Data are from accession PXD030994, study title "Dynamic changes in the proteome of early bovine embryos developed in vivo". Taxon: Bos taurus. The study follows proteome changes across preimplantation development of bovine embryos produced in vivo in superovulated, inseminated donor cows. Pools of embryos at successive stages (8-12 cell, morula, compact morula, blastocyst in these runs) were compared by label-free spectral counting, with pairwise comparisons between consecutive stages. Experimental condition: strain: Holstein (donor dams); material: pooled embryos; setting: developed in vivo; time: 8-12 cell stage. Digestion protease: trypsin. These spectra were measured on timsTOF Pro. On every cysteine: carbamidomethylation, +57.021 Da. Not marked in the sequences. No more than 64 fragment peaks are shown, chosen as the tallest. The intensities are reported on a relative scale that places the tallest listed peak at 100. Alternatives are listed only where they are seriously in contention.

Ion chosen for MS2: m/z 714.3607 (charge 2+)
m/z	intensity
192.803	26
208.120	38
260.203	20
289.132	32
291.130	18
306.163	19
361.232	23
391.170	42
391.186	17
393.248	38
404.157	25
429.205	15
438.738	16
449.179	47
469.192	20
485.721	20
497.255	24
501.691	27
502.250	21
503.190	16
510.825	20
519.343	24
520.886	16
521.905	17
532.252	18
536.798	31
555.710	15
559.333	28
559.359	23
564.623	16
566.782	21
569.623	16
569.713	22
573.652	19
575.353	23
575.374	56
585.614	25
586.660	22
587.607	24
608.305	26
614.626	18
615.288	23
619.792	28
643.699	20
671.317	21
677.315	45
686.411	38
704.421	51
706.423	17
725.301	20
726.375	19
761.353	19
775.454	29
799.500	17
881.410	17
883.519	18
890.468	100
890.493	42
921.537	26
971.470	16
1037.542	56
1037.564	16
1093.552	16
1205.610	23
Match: GFWFDAEITTLK, 90%
PTMs: none; Molecular formula: C69H98N14O19; Calculated monoisotopic mass: 1426.7133 Da; Mass error: -4.5 ppm; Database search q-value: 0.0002; Protein's organism: Bos taurus; Measured neutral mass: 1426.707 Da; Order not shown by the fragments: G1-W3, I8-K12
Identified fragments:
192.803	26	?
208.120	38	?
260.203	20	?
289.132	32	?
291.130	18	?
306.163	19	?
361.232	23	?
391.170	42	b3
391.186	17	?
393.248	38	?
404.157	25	?
429.205	15	?
438.738	16	?
449.179	47	internal WFD
469.192	20	?
485.721	20	?
497.255	24	?
501.691	27	?
502.250	21	?
503.190	16	?
510.825	20	?
519.343	24	?
520.886	16	?
521.905	17	?
532.252	18	?
536.798	31	?
555.710	15	?
559.333	28	?
559.359	23	?
564.623	16	?
566.782	21	?
569.623	16	?
569.713	22	?
573.652	19	?
575.353	23	?
575.374	56	y5
585.614	25	?
586.660	22	?
587.607	24	?
608.305	26	?
614.626	18	?
615.288	23	?
619.792	28	?
643.699	20	?
671.317	21	?
677.315	45	?
686.411	38	y6-H2O
704.421	51	y6
706.423	17	?
725.301	20	?
726.375	19	?
761.353	19	?
775.454	29	y7
799.500	17	?
881.410	17	?
883.519	18	?
890.468	100	?
890.493	42	y8
921.537	26	?
971.470	16	?
1037.542	56	y9
1037.564	16	?
1093.552	16	?
1205.610	23	y10-H2O